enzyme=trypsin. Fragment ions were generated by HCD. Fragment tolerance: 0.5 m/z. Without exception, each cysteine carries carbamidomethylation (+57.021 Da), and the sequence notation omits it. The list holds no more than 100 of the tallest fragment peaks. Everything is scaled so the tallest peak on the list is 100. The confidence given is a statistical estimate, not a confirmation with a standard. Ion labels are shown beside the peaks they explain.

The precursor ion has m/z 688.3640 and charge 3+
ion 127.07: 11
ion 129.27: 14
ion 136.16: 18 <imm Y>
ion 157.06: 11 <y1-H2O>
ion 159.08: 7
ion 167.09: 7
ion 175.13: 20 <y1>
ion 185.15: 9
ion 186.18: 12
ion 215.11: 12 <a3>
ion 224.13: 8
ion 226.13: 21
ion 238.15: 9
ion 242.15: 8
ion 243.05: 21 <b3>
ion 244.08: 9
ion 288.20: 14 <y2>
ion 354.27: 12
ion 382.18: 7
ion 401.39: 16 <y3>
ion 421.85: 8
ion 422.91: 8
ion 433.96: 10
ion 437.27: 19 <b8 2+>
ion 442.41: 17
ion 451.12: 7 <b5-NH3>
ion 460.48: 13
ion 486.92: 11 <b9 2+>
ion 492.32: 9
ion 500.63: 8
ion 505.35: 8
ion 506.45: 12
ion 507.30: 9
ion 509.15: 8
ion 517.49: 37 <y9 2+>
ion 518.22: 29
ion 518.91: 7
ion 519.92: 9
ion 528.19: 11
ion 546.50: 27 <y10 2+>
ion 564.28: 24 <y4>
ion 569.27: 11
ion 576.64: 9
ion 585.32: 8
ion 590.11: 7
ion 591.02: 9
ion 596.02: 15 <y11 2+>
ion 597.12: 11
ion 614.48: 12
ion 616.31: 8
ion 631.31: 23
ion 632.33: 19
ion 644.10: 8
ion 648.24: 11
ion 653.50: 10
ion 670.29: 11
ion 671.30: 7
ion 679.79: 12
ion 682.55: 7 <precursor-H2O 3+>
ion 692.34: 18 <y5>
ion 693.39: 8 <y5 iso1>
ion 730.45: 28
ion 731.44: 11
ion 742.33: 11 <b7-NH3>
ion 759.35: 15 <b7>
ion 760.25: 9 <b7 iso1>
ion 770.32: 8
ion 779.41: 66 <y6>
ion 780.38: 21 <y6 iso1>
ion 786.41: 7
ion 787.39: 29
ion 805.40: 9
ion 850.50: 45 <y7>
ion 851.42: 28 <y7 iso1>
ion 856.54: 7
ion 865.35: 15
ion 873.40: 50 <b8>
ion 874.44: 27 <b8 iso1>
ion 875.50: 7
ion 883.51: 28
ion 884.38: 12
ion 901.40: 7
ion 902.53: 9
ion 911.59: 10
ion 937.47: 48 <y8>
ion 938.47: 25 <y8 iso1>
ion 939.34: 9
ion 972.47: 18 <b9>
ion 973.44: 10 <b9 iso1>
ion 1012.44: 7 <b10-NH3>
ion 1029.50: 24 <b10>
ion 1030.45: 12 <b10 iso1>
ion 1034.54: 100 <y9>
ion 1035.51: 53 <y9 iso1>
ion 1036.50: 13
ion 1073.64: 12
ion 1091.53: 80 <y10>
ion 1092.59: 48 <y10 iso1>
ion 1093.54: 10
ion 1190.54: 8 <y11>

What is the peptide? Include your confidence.
GGQPKQYNVGPSASQYLLR - near certain